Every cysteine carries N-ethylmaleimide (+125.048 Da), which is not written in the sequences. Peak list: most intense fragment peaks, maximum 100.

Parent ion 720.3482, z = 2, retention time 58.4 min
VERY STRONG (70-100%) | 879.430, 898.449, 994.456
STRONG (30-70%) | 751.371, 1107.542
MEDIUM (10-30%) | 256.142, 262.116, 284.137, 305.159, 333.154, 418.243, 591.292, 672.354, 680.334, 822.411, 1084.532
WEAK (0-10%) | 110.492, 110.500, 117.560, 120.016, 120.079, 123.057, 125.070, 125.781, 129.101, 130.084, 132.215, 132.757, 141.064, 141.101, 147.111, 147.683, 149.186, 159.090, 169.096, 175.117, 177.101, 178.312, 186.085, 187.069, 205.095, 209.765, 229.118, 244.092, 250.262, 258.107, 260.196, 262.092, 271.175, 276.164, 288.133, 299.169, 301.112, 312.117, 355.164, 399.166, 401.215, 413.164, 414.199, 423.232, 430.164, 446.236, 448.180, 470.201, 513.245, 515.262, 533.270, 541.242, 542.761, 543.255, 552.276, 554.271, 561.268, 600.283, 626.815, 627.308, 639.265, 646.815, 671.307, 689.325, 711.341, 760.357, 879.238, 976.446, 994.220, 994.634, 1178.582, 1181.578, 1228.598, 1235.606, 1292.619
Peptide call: FGGALDGAAQEFTR 0.99
Mods: none
Formula: C63H94N18O21
Precursor mass error: -1.6 ppm
Cleavages seen: 13 of 13
Neutral mass: 1438.682 Da
Peak assignments: 994.46 = y9; 879.43 = y8; 1107.54 = y10; 751.37 = y6; 262.12 = b3; 333.15 = b4; 418.24 = a5; 305.16 = a4; 680.33 = y5; 822.41 = y7; 299.17 = internal GGAL; 552.28 = y4; 120.08 = immonium F; 561.27 = b6; 423.23 = y3; 446.24 = b5; 711.34 = prec-H2O++; 1235.61 = y12; 205.10 = b2; 1292.62 = y13; 1178.58 = y11; 689.33 = b8; 976.45 = y9-H2O; 276.16 = y2; 175.12 = y1; 186.09 = internal GGA; 671.31 = b8-H2O; 554.27 = y10++; 543.26 = b6-H2O; 646.82 = y13++; 533.27 = a6; 229.12 = internal LD; 760.36 = b9; 600.28 = b7-H2O; 177.10 = a2; 244.09 = internal DGA
Looks chimeric with: ADAPWPEPAEDLK, 2+, precursor 719.85. Ions: 147.11 = y1; 187.07 = b2; 258.11 = b3; 260.20 = y2; 541.24 = b5; 672.35 = y6; 898.45 = y8; 1084.53 = y9; 1181.58 = y10

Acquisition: Species listed for the study: Yarrowia lipolytica and Rhodotorula toruloides. Digestion enzyme: trypsin. Peptides were fragmented with HCD.